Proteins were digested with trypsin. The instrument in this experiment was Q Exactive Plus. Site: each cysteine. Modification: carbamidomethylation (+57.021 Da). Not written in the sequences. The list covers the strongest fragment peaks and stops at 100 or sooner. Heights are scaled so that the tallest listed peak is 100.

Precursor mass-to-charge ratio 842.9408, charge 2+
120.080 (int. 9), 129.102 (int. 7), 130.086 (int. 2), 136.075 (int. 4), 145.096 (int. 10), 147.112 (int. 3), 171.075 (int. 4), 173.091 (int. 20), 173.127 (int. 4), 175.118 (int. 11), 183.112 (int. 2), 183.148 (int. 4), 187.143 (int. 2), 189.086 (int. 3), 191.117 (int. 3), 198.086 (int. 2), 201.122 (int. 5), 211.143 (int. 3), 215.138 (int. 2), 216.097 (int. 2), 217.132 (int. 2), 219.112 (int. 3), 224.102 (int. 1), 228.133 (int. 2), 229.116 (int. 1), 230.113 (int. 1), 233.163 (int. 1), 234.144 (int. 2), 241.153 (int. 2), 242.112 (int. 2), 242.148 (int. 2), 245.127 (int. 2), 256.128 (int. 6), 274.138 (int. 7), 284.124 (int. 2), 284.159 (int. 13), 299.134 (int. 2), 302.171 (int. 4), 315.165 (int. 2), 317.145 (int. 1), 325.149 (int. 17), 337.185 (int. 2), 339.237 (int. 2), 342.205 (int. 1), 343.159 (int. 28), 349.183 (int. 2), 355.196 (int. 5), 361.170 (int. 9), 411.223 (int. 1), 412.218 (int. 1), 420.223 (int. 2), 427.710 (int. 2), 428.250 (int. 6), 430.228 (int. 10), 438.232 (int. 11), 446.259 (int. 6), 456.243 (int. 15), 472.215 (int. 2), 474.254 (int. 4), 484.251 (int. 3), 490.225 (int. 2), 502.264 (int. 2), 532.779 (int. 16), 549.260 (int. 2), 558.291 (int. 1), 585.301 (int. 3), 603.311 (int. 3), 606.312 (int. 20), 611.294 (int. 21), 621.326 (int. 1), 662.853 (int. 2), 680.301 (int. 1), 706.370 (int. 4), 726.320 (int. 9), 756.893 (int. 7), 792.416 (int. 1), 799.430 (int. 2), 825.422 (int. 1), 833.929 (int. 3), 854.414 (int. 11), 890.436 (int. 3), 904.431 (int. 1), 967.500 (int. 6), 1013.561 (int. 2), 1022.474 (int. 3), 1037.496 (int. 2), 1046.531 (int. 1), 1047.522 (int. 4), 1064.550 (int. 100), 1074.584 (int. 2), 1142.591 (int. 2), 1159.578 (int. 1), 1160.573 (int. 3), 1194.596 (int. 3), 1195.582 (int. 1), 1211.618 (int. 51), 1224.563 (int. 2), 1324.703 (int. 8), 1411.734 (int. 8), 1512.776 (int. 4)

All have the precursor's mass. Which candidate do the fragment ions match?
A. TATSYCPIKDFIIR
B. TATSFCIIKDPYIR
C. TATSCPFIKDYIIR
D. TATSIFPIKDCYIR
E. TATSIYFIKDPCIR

Option D, TATSIFPIKDCYIR.

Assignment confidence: 99%
Annotation: 175.12 y1 | 611.29 y4 | 726.32 y5 | 854.41 y6 | 967.50 y7 | 484.25 y7 2+ | 1064.55 y8 | 532.78 y8 2+ | 1211.62 y9 | 606.31 y9 2+ | 1324.70 y10 | 662.85 y10 2+ | 1411.73 y11 | 706.37 y11 2+ | 1512.78 y12 | 756.89 y12 2+ | 792.42 y13 2+ | 173.09 b2 | 274.14 b3 | 361.17 b4 | 474.25 b5 | 621.33 b6 | 1074.58 b10 | 1046.53 y8-H2O | 1047.52 y8-NH3 | 1194.60 y9-NH3 | 256.13 b3-H2O | 343.16 b4-H2O | 456.24 b5-H2O | 603.31 b6-H2O | 145.10 a2 | 446.26 a5 | 833.93 prec-H2O 2+ | 171.08 internal-TS-H2O | 173.13 internal-SI-CO | 183.11 internal-SI-H2O | 183.15 internal-PI-CO | 189.09 internal-TS | 201.12 internal-SI | 211.14 internal-PI | 217.13 internal-FP-CO | 245.13 internal-FP | 284.16 internal-TSI-H2O | 302.17 internal-TSI | 339.24 internal-PIK | 120.08 immonium F | 136.08 immonium Y